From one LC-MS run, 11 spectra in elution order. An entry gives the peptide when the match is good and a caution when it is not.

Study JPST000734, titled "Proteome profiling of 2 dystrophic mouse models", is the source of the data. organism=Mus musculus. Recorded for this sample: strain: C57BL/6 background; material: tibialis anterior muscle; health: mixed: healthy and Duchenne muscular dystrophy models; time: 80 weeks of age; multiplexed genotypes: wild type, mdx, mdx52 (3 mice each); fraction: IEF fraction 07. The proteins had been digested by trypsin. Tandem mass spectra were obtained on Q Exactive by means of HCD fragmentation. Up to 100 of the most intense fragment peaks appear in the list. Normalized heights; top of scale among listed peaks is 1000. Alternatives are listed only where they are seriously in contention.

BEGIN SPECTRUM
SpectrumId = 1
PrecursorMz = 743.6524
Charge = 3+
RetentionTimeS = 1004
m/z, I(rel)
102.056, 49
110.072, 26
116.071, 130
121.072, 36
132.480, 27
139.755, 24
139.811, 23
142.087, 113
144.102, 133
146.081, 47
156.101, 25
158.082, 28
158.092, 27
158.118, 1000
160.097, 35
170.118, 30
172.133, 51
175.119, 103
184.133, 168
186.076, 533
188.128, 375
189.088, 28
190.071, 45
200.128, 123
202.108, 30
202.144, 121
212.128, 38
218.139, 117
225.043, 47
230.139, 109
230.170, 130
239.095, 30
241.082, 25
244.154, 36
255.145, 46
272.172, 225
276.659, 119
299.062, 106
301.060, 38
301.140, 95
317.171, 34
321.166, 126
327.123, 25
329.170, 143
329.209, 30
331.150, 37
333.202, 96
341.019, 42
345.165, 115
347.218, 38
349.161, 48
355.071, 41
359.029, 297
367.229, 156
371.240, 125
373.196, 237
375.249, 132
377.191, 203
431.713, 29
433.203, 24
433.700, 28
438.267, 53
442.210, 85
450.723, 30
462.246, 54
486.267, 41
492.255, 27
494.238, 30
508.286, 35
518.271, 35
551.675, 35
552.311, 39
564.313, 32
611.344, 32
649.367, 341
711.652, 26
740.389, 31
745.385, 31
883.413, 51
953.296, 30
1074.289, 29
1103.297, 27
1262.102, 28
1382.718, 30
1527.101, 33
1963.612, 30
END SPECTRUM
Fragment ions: y1 +R at 175.119, y2 +P at 272.172, y3 +V at 371.240, y4 +D at 486.267, b1 +[TMT6plex]-H at 367.229, b2 +A at 438.267, b3 +N at 552.311, b3^2 at 276.659, b6 +SED at 883.413, b6^2 at 442.210, y1-NH3 at 158.092, y2-NH3 at 255.145, b6-H2O^2 at 433.203, b6-NH3^2 at 433.700, Imm-E at 102.056, Imm-H at 110.072, tag ion at 230.170
Putative peptide: [TMT6plex]-HANSEDQEEEDDDDVPR [probable]
Theoretical neutral mass: 2227.9304 Da | Order not shown by the fragments: S4-D6, Q7-D13

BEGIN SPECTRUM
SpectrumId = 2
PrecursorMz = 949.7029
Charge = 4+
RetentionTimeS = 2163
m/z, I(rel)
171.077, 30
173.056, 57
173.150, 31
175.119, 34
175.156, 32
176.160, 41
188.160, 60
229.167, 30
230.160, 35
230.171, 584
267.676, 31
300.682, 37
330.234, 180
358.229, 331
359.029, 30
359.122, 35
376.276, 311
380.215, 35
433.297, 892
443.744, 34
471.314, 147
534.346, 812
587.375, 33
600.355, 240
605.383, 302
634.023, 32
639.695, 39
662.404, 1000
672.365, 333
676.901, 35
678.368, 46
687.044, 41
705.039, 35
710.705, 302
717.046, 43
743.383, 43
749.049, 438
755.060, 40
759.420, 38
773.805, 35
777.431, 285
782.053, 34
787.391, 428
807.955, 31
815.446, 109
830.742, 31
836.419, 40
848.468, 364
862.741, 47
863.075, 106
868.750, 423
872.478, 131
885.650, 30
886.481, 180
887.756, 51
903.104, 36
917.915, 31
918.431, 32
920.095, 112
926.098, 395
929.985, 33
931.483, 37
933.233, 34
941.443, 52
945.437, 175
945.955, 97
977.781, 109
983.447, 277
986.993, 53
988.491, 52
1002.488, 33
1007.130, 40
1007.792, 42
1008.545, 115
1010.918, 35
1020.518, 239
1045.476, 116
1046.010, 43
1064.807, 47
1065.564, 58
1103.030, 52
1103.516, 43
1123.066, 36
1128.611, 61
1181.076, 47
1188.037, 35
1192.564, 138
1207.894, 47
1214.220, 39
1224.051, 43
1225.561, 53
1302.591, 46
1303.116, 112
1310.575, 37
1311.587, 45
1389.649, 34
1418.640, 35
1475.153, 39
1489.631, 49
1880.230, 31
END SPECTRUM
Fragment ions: y1 +K[TMT6plex] at 376.276, y2 +G at 433.297, y3 +T at 534.346, y3^2 at 267.676, y4 +A at 605.383, y5 +G at 662.404, y6 +D at 777.431, y7 +A at 848.468, y9 +GD at 1020.518, y11 +GD at 1192.564, b1 +[TMT6plex]-Q at 358.229, b2 +L at 471.314, b3 +E at 600.355, b5 +SQ at 815.446, b6 +A at 886.481, b8 +LE at 1128.611, b10^2 +EK[TMT6plex] at 807.955, b11^2 +E at 872.478, b12^3 +R at 634.023, b13^3 +D at 672.365, b14^2 +D at 1065.564, b14^3 at 710.705, b15^2 +D at 1123.066, b15^3 at 749.049, b16^3 +D at 787.391, b18^3 +ED at 868.750, b19^3 +G at 887.756, b20^3 +D at 926.098, b22^3 +GD at 983.447, b23^3 +A at 1007.130, b24^3 +D at 1045.476, y4-H2O at 587.375, y6-H2O at 759.420, y6-H2O^2 at 380.215, a1 at 330.234, precursor-NH3^4 at 945.437, internal DG at 173.056, internal DGDA at 359.122, tag ion at 230.171
Putative peptide: [TMT6plex]-QLESQALEEK[TMT6plex]ERDDDDEDGDGDADGATGK[TMT6plex] [confident]
Theoretical neutral mass: 3794.7811 Da | Order not shown by the fragments: S4-Q5, L7-E8, E9-K10, E17-D18, G21-D22

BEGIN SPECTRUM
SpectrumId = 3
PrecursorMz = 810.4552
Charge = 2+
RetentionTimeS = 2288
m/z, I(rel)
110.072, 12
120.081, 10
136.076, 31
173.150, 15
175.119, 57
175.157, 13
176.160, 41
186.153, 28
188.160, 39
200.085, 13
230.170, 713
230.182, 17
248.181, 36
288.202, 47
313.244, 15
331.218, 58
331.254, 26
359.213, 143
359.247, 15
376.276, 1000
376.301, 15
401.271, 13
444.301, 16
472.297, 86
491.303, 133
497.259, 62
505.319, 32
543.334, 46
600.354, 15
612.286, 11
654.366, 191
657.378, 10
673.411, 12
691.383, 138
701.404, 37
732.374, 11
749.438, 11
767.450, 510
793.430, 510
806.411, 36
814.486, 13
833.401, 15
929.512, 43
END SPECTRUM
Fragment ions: y1 +K[TMT6plex] at 376.276, y2 +E at 505.319, y4 +GE at 691.383, y5 +D at 806.411, b1 +[TMT6plex]-E at 359.213, b2 +L at 472.297, b3 +A at 543.334, b4 +G at 600.354, b5 +T at 701.404, b6 +L at 814.486, b7 +D at 929.512, y1-NH3 at 359.247, a1 at 331.218, a2 at 444.301, a5 at 673.411, tag ion at 230.170
Putative peptide: [TMT6plex]-ELAGTLDGEEK[TMT6plex] [probable]
Theoretical neutral mass: 1618.8820 Da | Order not shown by the fragments: G8-E9

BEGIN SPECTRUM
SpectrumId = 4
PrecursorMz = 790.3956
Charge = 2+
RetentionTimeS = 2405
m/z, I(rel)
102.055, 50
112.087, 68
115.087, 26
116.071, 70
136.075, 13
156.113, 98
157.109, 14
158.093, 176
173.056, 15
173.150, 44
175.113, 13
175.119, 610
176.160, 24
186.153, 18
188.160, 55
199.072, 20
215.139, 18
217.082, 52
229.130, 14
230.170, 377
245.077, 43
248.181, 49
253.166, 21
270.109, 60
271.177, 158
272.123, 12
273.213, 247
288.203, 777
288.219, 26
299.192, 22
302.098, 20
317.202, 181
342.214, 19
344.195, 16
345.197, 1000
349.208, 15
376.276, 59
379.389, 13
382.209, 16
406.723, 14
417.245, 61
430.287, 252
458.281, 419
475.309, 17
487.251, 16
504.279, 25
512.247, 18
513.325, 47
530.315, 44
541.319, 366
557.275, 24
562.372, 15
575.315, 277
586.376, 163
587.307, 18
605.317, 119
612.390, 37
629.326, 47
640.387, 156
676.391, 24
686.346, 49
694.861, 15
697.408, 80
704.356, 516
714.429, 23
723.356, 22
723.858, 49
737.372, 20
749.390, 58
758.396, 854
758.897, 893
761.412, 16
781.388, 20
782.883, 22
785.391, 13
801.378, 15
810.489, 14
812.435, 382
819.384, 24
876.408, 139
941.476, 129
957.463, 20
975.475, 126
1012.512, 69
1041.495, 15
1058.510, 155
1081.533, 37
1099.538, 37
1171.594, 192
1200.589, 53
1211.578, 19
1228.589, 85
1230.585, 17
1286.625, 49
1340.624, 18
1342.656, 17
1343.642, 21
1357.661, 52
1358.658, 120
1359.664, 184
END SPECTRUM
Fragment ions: y1 +R at 175.119, y2 +L at 288.203, y3 +E at 417.245, y4 +S at 504.279, y5 +A at 575.315, y6 +E at 704.356, y7 +D at 819.384, y8 +G at 876.408, y9 +V at 975.475, b1 +[TMT6plex]-D at 345.197, b2 +L at 458.281, b3 +M[Oxidation] at 605.317, b5 +VG at 761.412, y1-H2O at 157.109, y1-NH3 at 158.093, y2-NH3 at 271.177, y4-NH3 at 487.251, y6-H2O at 686.346, y7-H2O at 801.378, y9-H2O at 957.463, y11-CH4SO at 1171.594, b3-CH4SO at 541.319, b3-H2O at 587.307, b4-CH4SO at 640.387, b5-CH4SO at 697.408, b6-CH4SO at 812.435, b7-CH4SO at 941.476, b8-CH4SO at 1012.512, b8-H2O at 1058.510, b10-CH4SO at 1228.589, a1 at 317.202, a2 at 430.287, precursor-CH4SO^2 at 758.396, precursor-H2O^2 at 781.388, internal GD at 173.056, internal SE-H2O at 199.072, internal SE at 217.082, internal DE at 245.077, internal VGD at 272.123, internal GDE at 302.098, Imm-E at 102.055, Imm-R-NH3 at 112.087, tag ion at 230.170, precursor-CH4SO^2+i at 758.897
Putative peptide: [TMT6plex]-DLM[Oxidation]VGDEASELR [confident]
Theoretical neutral mass: 1578.7762 Da | Order not shown by the fragments: none

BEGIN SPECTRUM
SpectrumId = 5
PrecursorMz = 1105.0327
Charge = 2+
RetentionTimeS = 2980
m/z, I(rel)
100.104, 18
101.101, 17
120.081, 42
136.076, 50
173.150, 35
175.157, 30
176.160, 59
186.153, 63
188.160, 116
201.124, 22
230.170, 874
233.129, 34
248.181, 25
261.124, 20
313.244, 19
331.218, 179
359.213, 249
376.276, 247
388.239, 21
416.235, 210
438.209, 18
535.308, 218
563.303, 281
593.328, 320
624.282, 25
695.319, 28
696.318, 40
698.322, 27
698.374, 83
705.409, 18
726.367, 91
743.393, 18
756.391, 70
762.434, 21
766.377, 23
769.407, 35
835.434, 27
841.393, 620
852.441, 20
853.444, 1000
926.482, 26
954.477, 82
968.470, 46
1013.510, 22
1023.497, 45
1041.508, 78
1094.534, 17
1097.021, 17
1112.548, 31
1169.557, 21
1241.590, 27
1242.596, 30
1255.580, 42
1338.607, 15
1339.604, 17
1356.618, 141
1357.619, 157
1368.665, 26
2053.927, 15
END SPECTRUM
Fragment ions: y1 +K[TMT6plex] at 376.276, y3 +GC[Carbamidomethyl] at 593.328, y4 +Y at 756.391, y5 +P at 853.444, y6 +D at 968.470, y9 +SAE at 1255.580, y10 +L at 1368.665, b1 +[TMT6plex]-E at 359.213, b2 +G at 416.235, b3 +F at 563.303, b4 +Y at 726.367, b5 +D at 841.393, b6 +L at 954.477, b7 +S at 1041.508, b8 +A at 1112.548, b9 +E at 1241.590, b10 +D at 1356.618, b7-H2O at 1023.497, b8-H2O at 1094.534, b10-H2O at 1338.607, a1 at 331.218, a2 at 388.239, a3 at 535.308, a4 at 698.374, a6 at 926.482, a7 at 1013.510, internal LS at 201.124, internal PY-CO at 233.129, internal PY at 261.124, Imm-F at 120.081, Imm-Y at 136.076, tag ion at 230.170, b9+i at 1242.596, b10-H2O+i at 1339.604, b10+i at 1357.619
Putative peptide: [TMT6plex]-EGFYDLSAEDPYGC[Carbamidomethyl]K[TMT6plex] [confident]
Theoretical neutral mass: 2208.0451 Da | Order not shown by the fragments: G13-C14

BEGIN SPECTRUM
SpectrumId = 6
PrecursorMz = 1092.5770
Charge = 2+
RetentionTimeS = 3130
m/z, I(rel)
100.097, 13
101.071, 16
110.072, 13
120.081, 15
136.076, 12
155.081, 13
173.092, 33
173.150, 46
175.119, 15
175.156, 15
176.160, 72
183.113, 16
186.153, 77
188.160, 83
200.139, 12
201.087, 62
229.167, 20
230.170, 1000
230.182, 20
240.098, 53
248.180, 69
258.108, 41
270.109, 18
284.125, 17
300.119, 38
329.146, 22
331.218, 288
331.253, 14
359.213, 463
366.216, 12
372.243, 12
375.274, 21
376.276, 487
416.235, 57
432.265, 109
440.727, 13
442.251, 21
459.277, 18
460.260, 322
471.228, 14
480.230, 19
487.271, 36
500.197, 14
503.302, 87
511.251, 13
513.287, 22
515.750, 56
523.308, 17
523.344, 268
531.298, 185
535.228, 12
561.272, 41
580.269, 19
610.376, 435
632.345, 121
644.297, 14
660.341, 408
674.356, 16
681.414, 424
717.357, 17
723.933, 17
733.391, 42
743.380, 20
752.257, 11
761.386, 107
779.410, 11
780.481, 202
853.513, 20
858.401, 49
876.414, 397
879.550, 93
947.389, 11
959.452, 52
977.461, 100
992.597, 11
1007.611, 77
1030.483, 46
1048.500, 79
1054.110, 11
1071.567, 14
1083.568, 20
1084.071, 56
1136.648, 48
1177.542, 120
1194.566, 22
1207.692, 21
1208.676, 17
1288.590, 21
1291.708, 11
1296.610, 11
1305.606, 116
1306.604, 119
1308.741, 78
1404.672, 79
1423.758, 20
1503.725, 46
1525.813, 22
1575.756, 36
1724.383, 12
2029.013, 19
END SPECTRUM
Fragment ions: y1 +K[TMT6plex] at 376.276, y2 +F at 523.344, y3 +S at 610.376, y4 +A at 681.414, y5 +V at 780.481, y6 +V at 879.550, y7 +Q at 1007.611, y8 +E at 1136.648, y9 +A at 1207.692, y10 +T at 1308.741, y11 +D at 1423.758, b1 +[TMT6plex]-E at 359.213, b2 +T at 460.260, b3 +A at 531.298, b4 +E at 660.341, b5 +T at 761.386, b6 +D at 876.414, b7 +T at 977.461, b8 +A at 1048.500, b9 +E at 1177.542, b10 +Q at 1305.606, b11 +V at 1404.672, b12 +V at 1503.725, y10-NH3 at 1291.708, b2-H2O at 442.251, b3-H2O at 513.287, b5-H2O at 743.380, b6-H2O at 858.401, b7-H2O at 959.452, b8-H2O at 1030.483, a1 at 331.218, a2 at 432.265, a3 at 503.302, a4 at 632.345, a5 at 733.391, precursor-H2O^2 at 1083.568, precursor-NH3^2 at 1084.071, internal TA-H2O at 155.081, internal TA at 173.092, internal AE at 201.087, internal EQ-H2O at 240.098, internal EQ at 258.108, internal AEQ at 329.146, Imm-Q at 101.071, Imm-F at 120.081, tag ion at 230.170, b10+i at 1306.604
Putative peptide: [TMT6plex]-ETAETDTAEQVVASFK[TMT6plex] [confident]
Theoretical neutral mass: 2183.1363 Da | Order not shown by the fragments: none

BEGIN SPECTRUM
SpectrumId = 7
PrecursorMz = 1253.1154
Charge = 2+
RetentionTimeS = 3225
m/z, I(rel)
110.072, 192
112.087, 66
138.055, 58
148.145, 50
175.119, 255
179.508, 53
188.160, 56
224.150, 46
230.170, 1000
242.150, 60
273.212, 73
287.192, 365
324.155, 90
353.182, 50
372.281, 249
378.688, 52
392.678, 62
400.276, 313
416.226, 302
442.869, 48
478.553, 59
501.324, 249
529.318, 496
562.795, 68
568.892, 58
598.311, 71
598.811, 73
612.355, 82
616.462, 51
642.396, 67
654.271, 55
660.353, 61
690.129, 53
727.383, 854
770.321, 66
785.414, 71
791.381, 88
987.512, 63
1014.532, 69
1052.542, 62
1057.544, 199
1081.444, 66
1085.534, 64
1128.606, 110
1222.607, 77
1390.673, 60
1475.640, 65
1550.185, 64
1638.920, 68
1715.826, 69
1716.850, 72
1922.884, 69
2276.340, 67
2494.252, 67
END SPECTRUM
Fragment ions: y1 +R at 175.119, y4 +PGS at 416.226, y6 +IL at 642.396, y10 at 1128.606, b1 +[TMT6plex]-G at 287.192, b2 +L at 400.276, b3 +E at 529.318, b5 +M[Oxidation]D at 791.381, y9-NH3 at 1014.532, b4-CH4SO at 612.355, b5-CH4SO at 727.383, b8-CH4SO at 1052.542, a2 at 372.281, a3 at 501.324, internal PPE at 324.155, Imm-R-NH3 at 112.087, tag ion at 230.170
Putative peptide: [TMT6plex]-GLEM[Oxidation]DPIDC[Carbamidomethyl]TPPEYILPGSR [probable]
Theoretical neutral mass: 2504.2130 Da | Order not shown by the fragments: M4-D5, P6-T10, P11-Y14, P17-S19

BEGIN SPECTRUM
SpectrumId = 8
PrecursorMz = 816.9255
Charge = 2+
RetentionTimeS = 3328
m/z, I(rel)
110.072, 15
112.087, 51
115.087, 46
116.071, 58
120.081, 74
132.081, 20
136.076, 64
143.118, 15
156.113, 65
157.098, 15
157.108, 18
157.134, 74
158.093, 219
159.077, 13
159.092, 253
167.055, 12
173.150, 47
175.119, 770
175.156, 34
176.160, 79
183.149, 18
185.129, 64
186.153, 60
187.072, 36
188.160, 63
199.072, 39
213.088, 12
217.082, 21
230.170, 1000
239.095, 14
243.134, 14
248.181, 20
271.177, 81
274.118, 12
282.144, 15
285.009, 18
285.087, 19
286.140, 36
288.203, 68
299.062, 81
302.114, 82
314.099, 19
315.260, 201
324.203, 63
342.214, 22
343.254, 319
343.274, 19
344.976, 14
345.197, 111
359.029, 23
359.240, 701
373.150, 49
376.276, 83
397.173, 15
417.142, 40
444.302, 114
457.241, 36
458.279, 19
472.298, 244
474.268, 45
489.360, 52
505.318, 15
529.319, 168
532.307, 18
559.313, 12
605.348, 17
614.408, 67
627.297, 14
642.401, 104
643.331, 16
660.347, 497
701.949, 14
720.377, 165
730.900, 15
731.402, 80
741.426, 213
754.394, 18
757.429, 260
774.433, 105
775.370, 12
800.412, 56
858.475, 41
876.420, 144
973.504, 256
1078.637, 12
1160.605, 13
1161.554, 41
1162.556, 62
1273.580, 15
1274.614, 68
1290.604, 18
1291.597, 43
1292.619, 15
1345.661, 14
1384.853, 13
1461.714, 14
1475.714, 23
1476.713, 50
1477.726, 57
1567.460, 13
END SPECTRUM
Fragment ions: y1 +R at 175.119, y2 +L at 288.203, y3 +A at 359.240, y4 +D at 474.268, y5 +W at 660.347, y6 +D at 775.370, y7 +T at 876.420, y10 +GLD at 1161.554, y11 +E at 1290.604, b1 +[TMT6plex]-L at 343.254, b2 +E at 472.298, b3 +G at 529.319, b4 +L at 642.401, b5 +D at 757.429, b6 +T at 858.475, b7 +D at 973.504, b9 +WD at 1274.614, y1-H2O at 157.108, y1-NH3 at 158.093, y2-NH3 at 271.177, y3-NH3 at 342.214, y4-NH3 at 457.241, y11-NH3 at 1273.580, a1 at 315.260, a2 at 444.302, a4 at 614.408, internal AL-CO at 157.134, internal EG-CO at 159.077, internal AL at 185.129, internal EG at 187.072, internal DT-H2O at 199.072, internal DT at 217.082, internal DW-CO at 274.118, internal GLD at 286.140, internal DW at 302.114, internal WDA at 373.150, internal DWD at 417.142, Imm-R-NH3 at 112.087, Imm-W at 159.092, tag ion at 230.170
Putative peptide: [TMT6plex]-LEGLDTDWDALR [confident]
Theoretical neutral mass: 1631.8358 Da | Order not shown by the fragments: none

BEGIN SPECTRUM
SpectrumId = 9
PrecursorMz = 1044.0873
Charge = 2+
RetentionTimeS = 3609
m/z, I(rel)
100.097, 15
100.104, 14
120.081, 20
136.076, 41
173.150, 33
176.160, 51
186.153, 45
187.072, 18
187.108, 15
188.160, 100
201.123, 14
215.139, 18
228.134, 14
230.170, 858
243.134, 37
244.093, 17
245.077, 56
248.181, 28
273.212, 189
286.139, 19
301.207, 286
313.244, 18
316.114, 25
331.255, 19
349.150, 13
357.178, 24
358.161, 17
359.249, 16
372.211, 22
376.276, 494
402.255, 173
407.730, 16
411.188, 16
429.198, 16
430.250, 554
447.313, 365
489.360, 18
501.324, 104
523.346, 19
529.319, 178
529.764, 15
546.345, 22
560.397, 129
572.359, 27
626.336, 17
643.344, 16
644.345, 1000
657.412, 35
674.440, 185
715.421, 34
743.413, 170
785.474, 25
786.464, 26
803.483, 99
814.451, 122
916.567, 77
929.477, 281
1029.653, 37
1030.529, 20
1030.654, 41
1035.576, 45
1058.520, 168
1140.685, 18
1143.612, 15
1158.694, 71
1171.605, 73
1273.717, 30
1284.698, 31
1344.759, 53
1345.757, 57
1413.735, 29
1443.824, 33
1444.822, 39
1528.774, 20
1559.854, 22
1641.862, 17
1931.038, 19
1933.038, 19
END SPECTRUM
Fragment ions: y1 +K[TMT6plex] at 376.276, y2 +A at 447.313, y3 +L at 560.397, y4 +N at 674.440, y5 +E at 803.483, y6 +L at 916.567, y7 +L at 1029.653, y8 +E at 1158.694, y9 +D at 1273.717, y10 +A at 1344.759, y11 +V at 1443.824, b1 +[TMT6plex]-A at 301.207, b2 +E at 430.250, b3 +V at 529.319, b4 +D at 644.345, b5 +V at 743.413, b6 +A at 814.451, b7 +D at 929.477, b8 +E at 1058.520, b9 +L at 1171.605, b10 +L at 1284.698, b11 +E at 1413.735, y1-NH3 at 359.249, y4-NH3 at 657.412, y5-H2O at 785.474, y5-NH3 at 786.464, y8-H2O at 1140.685, b4-H2O at 626.336, a1 at 273.212, a2 at 402.255, a3 at 501.324, a5 at 715.421, a8 at 1030.529, a9 at 1143.612, precursor-NH3^2 at 1035.576, internal AD at 187.072, internal EL-CO at 215.139, internal NL at 228.134, internal EL at 243.134, internal EN at 244.093, internal DE at 245.077, internal DVA at 286.139, internal ADE at 316.114, internal LEN at 357.178, internal DEL at 358.161, internal ADEL at 429.198, tag ion at 230.170, y7+i at 1030.654, y10+i at 1345.757, y11+i at 1444.822
Putative peptide: [TMT6plex]-AEVDVADELLENLAK[TMT6plex] [confident]
Theoretical neutral mass: 2086.1563 Da | Order not shown by the fragments: none

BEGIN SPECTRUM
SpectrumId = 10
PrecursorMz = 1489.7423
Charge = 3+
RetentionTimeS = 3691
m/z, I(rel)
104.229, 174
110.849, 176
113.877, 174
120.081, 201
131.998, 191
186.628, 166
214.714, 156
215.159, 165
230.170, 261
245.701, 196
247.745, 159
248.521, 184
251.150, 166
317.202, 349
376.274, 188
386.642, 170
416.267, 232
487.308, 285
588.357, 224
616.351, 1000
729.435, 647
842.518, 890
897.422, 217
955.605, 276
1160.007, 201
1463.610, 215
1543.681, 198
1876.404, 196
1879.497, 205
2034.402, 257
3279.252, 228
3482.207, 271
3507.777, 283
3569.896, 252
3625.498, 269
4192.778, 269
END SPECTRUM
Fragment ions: y7 at 897.422, b1 +[TMT6plex]-S at 317.202, b2 +V at 416.267, b3 +A at 487.308, b4 +E at 616.351, b5 +L at 729.435, b6 +L at 842.518, b7 +I at 955.605, a4 at 588.357, internal HL at 251.150, Imm-F at 120.081, tag ion at 230.170
Putative peptide: [TMT6plex]-SVAELLIIEAPTEFVEHLEDQTVTEFDDAVFSC[Carbamidomethyl]QLSR [possible]

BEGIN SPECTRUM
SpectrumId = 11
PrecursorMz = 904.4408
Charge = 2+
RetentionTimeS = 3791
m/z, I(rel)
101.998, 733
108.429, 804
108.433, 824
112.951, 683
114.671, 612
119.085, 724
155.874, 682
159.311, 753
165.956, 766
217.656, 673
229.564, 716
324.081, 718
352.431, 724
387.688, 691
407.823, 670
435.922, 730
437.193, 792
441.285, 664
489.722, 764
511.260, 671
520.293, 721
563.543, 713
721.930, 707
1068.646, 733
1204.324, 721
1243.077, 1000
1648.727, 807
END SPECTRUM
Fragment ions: no ion series assigned
Putative peptide: unassigned